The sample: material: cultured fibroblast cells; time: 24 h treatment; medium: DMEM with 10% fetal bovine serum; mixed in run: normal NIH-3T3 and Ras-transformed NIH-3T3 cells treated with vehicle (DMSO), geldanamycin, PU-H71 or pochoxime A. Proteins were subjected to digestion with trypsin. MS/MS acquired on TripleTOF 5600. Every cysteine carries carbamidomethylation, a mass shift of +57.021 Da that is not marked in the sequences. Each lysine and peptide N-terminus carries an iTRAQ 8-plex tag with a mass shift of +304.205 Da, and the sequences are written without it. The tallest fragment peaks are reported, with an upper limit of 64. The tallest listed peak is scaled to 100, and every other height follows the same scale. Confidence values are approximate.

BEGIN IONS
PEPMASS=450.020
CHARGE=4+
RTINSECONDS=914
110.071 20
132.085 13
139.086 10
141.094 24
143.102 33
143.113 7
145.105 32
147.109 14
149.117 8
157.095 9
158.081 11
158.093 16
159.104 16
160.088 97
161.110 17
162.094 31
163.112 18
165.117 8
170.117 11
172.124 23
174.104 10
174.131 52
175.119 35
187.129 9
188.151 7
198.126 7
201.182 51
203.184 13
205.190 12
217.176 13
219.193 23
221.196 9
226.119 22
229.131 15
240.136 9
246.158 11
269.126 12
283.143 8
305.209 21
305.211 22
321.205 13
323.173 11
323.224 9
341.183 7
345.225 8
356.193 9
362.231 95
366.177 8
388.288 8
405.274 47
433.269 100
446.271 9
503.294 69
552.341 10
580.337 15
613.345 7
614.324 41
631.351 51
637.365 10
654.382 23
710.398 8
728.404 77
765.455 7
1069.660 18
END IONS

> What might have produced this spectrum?
GAFGKPQGTVAR
Confidence: 0.99

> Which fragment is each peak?
175.12 (y1+ +R), 246.16 (y2+ +A), 345.23 (y3+ +V), 446.27 (y4+ +T), 503.29 (y5+ +G), 631.35 (y6+ +Q), 728.40 (y7+ +P), 362.23 (b1+ +G), 433.27 (b2+ +A), 580.34 (b3+ +F), 637.37 (b4+ +G), 1069.66 (b5+ +K), 158.09 (y1-NH3+), 229.13 (y2-NH3+), 613.35 (y6-H2O+), 614.32 (y6-NH3+), 710.40 (y7-H2O+), 356.19 (y7-NH3++), 405.27 (a2+), 552.34 (a3+), 226.12 (int(PQ)), 305.21 (whole tag)

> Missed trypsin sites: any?
No missed cleavages.

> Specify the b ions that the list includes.
b1, b2, b3, b4 and b5.

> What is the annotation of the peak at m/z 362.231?
The peak at m/z 362.231 comes from b1+, that is, the first residue (G), charge 1+.